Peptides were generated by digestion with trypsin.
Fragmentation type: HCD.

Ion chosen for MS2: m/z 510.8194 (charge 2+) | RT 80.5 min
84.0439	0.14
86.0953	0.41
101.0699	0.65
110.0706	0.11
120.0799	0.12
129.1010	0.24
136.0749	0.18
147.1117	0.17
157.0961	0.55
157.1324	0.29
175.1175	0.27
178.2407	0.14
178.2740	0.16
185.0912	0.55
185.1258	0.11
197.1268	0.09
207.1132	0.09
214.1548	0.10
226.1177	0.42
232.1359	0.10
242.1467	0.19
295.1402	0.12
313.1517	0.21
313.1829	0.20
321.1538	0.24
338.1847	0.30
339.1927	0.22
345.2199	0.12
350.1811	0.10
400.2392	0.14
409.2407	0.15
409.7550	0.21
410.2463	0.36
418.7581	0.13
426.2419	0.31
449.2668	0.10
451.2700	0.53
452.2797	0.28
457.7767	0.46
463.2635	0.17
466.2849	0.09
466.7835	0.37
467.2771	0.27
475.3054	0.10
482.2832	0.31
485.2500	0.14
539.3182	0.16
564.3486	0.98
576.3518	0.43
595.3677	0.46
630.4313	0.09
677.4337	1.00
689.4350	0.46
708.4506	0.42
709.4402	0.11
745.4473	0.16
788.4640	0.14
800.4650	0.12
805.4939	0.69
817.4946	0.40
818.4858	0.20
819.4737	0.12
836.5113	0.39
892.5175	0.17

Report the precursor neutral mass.
It comes to 1019.624 Da, via (m/z − 1.00728) × 2.

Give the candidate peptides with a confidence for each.
ALQILHLGR
Probability correct: 0.99

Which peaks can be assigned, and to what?
84.0439,Q-17 immonium
86.0953,L/I immonium
101.0699,Q immonium
110.0706,H immonium
157.1324,a2
175.1175,y1
185.1258,b2
232.1359,y2
313.1829,b3
345.2199,y3
409.2407,b4-17
410.2463,y7-17^2
418.7581,y7^2
466.7835,y8-17^2
475.3054,y8^2
482.2832,y4
595.3677,y5
708.4506,y6
819.4737,y7-17
836.5113,y7

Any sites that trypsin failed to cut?
The peptide contains none.